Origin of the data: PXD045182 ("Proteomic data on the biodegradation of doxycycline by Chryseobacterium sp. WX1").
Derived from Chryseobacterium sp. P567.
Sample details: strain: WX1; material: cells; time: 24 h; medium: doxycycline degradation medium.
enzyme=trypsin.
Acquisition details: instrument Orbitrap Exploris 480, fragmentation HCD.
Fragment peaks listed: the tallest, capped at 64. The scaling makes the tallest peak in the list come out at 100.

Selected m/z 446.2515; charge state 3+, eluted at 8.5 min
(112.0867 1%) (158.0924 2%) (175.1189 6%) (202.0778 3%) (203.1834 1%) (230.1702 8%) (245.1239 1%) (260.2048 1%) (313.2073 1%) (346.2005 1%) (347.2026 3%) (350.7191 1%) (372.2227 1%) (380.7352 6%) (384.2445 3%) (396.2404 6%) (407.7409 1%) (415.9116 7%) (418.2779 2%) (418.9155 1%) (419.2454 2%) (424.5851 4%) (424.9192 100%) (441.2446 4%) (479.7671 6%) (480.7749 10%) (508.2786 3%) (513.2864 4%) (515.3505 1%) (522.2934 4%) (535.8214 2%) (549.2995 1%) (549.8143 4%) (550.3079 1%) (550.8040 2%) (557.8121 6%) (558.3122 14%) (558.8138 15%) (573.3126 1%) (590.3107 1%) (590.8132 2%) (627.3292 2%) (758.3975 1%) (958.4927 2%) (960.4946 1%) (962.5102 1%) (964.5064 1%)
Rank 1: [+229.1629]-M[+15.9949]AENNK[+229.1629]R (highly likely)
PTMs: a TMT 6/10/11-plex tag on the N-terminus, oxidation on M1 and a TMT 6/10/11-plex tag on K6; Molecular formula: C49[13C]8H99N15[15N]2O17S; Theoretical neutral mass: 1335.7335 Da; Explained intensity: 58%; Observed mass: 1335.733 Da; Order taken from the database: A2-E3, N4-K6
Peak identities:
mz,ion
424.9192,prec-CH4SO^3+
480.7749,y_6^2+
230.1702,tag ion
175.1189,y_1
380.7352,y_4^2+
513.2864,b_3-CH4SO
384.2445,b_2-CH4SO
627.3292,b_4-CH4SO
158.0924,y_1-NH3
573.3126,b_6-NH3^2+
112.0867,R-NH3 immonium
515.3505,y_2-NH3
372.2227,y_4-NH3^2+
549.2995,a_3